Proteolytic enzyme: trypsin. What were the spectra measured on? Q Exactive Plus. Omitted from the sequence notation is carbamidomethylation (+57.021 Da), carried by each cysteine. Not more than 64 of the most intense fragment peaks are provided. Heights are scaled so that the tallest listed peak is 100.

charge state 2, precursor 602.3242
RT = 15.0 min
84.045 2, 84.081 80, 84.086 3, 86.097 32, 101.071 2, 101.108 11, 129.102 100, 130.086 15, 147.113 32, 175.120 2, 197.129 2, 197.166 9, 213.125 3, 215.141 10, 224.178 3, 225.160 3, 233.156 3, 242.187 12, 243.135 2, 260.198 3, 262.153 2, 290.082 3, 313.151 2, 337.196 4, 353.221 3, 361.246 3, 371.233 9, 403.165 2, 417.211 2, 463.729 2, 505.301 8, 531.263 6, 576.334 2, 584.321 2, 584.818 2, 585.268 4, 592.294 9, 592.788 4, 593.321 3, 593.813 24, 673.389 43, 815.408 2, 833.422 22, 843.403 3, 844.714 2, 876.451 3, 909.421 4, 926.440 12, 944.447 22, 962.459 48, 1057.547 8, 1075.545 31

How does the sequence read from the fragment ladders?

The precursor ion at m/z 602.3242 carries charge 2+, so its neutral mass is 1202.634 Da.

y fragments, read from the C-terminus, starting with one water and one proton (19.018):
y1 147.113: +128.095 = K
y2 260.198: +113.085 = L/I
y3 361.246: +101.048 = T
y5 505.301: +144.055 = a gap that may be G + S (this step gives no order)
y6 576.334: +71.033 = A
y7 673.389: +97.055 = P
y8 833.422: +160.033 = C(+57.02)
y9 962.459: +129.037 = E
y10 1075.545: +113.086 = L/I
Delta mass, final y ion to intact peptide (MH+): 128.10 = K

b ladder from the N-terminus, baseline proton = 1.007:
b2 242.187: +241.180 = a gap that may be K + L/I (this step gives no order)
b3 371.233: +129.046 = E
b4 531.263: +160.030 = C(+57.02)
b(n) 843.403: +312.140 = a gap, left open
b(n) 944.447: +101.044 = T
b(n) 1057.547: +113.100 = L/I
The gap from the last b ion to the whole peptide (MH+, less water) is 128.08, which corresponds to K

From these steps alone: KLECPA[gap 144.055]TLK. Read L as L or I.

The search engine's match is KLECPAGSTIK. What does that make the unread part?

- GS: calculated 144.053, observed 144.055
Whole peptide: calculated 1202.633 Da, measured 1202.634.

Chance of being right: 0.99
Peak assignments:
84.045	E-H2O immonium
84.081	K-NH3 immonium
86.097	L/I immonium
101.108	a1
129.102	y1-H2O
130.086	y1-NH3
147.113	y1
197.129	internal-TI-H2O
215.141	internal-TI
224.178	b2-H2O
225.160	b2-NH3
242.187	b2
243.135	internal-LE
260.198	y2
290.082	internal-EC
313.151	internal-PAGS
337.196	y7^2
353.221	b3-H2O
361.246	y3
371.233	b3
403.165	internal-LEC
417.211	y8^2
463.729	b9-H2O^2
505.301	y5
531.263	b4
576.334	y6
593.321	p-H2O^2
593.813	p-NH3^2
673.389	y7
815.408	y8-H2O
833.422	y8
843.403	b8
926.440	b9-H2O
944.447	b9
962.459	y9
1057.547	b10
1075.545	y10